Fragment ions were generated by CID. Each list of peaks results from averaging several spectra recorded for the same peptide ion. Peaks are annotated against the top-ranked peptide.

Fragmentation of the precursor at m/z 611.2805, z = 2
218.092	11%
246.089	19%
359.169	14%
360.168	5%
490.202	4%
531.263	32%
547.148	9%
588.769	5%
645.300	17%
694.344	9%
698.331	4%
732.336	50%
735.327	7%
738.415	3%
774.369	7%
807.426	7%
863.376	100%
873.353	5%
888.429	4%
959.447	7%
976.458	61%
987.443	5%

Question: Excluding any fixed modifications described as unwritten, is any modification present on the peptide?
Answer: Nope.

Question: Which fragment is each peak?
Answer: y4+ (531.26); y5+ (645.30); y6+ (732.34); y7+ (863.38); y8+ (976.46); b2+ (246.09); b3+ (359.17); b4+ (490.20); a2+ (218.09); b3+ isotope (360.17)

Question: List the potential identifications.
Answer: NMIMSNPQMR
Certainty: 99%

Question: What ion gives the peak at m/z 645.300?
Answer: The peak at m/z 645.300 is the ion y5+, which here means the last 5 residues (NPQMR), charge 1+.

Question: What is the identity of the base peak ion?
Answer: At m/z 863.376 the ion is y7+, which denotes the last 7 residues (MSNPQMR), charge 1+.

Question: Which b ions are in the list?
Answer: b2, b3 and b4.

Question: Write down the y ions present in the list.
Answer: y4, y5, y6, y7 and y8.